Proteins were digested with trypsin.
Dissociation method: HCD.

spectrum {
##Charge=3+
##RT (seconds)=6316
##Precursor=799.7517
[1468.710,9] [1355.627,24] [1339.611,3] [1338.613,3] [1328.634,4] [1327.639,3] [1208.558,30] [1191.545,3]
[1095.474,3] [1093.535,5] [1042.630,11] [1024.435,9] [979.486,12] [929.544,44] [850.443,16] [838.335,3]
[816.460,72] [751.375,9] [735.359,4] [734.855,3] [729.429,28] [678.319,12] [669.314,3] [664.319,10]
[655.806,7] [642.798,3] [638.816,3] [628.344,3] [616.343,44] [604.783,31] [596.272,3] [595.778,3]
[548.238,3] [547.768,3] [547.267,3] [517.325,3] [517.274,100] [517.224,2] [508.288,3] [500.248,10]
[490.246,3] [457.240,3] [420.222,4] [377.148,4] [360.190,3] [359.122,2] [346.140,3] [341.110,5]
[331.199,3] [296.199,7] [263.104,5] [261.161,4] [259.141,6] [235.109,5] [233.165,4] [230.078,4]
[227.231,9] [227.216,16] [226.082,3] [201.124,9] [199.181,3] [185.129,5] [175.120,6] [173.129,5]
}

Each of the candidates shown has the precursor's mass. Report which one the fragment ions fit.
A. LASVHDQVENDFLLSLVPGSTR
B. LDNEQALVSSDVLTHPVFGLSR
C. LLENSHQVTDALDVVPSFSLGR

Final answer: A, LASVHDQVENDFLLSLVPGSTR.

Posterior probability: 0.99
What each peak is:
internal LS-CO: 173.129
y1: 175.120
b2: 185.129
internal LS: 201.124
internal ND: 230.078
internal FL-CO: 233.165
internal DF-CO: 235.109
y5++: 259.141
internal FL: 261.161
internal DF: 263.104
internal END-H2O: 341.110
internal END: 359.122
internal NDF: 377.148
y4: 420.222
b9++: 490.246
y5-NH3: 500.248
b5: 508.288
y5: 517.274
b10++: 547.267
b10++ iso1: 547.768
b11-H2O++: 595.778
b11-NH3++: 596.272
b11++: 604.783
y6: 616.343
b12-H2O++: 669.314
b12++: 678.319
y7: 729.429
b13++: 734.855
b13++ iso1: 735.359
b7: 751.375
y8: 816.460
b8: 850.443
y9: 929.544
b9: 979.486
y10: 1042.630
b10: 1093.535
b11: 1208.558
a12: 1327.639
a12 iso1: 1328.634
b12-NH3: 1338.613
b12-NH3 iso1: 1339.611
b12: 1355.627
b13: 1468.710